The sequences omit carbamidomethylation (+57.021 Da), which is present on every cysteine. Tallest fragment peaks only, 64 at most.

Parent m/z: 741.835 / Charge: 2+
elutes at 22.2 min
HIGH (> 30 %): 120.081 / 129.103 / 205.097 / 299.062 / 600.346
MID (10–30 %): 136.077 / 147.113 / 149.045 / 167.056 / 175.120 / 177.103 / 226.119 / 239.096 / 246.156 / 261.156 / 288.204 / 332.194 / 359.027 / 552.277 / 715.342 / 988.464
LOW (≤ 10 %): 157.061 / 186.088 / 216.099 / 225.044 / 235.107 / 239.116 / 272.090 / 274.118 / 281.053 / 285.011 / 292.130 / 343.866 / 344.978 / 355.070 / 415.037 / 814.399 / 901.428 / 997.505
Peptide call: FGSSNSSTYGYANK - 0.90
Modifications: none
Elemental formula: C64H91N17O24
Calculated monoisotopic mass: 1481.6423 Da
Cleavages seen: 7 of 13
Neutral mass: 1481.655 Da
Order not shown by the fragments: F1-G2, S4-T8, G10-Y11
Ions assigned: 120.08 (imm(F)) | 129.10 (y1-18) | 136.08 (imm(Y)) | 147.11 (y1) | 177.10 (a2) | 186.09 (int(AN)) | 205.10 (b2) | 235.11 (int(YA)) | 261.16 (y2) | 274.12 (b3-18) | 292.13 (b3) | 332.19 (y3) | 552.28 (y5) | 715.34 (y6)

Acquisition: The protease used was trypsin. Precursors were fragmented using HCD; instrument: Q Exactive.